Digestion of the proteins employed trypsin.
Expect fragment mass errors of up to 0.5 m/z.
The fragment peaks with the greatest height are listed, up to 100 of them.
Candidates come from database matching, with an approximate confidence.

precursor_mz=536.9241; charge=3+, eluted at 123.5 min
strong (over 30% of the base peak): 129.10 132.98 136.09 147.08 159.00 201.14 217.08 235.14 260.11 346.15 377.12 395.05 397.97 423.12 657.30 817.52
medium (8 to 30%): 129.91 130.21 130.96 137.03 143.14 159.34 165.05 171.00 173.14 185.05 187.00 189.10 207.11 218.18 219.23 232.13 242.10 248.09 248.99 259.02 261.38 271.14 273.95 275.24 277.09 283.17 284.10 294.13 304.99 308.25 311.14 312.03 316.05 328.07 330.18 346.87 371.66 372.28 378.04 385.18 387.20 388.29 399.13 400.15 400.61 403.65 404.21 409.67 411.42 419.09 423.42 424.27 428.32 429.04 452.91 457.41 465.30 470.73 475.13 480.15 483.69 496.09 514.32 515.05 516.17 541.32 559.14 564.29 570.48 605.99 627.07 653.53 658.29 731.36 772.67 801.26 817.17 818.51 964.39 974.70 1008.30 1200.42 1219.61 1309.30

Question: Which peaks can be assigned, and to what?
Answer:
mz,ion
147.08,y1
260.11,y2
423.12,y3
657.30,y5
817.52,y6
964.39,y7
201.14,b2
387.20,b4
129.10,y1-H2O
242.10,y2-H2O
173.14,a2
136.09,imm Y
658.29,y5 M+1
818.51,y6 M+1

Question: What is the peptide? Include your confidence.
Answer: ISVSEEFC(cam)SFYLK
Reliability: 0.99

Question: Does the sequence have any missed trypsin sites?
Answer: Zero.

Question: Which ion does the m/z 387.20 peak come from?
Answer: The ion b4 accounts for m/z 387.20: the first 4 residues (ISVS), charge 1+.

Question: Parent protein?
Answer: Complement C5 (C5, P06684), residues 1372 to 1384.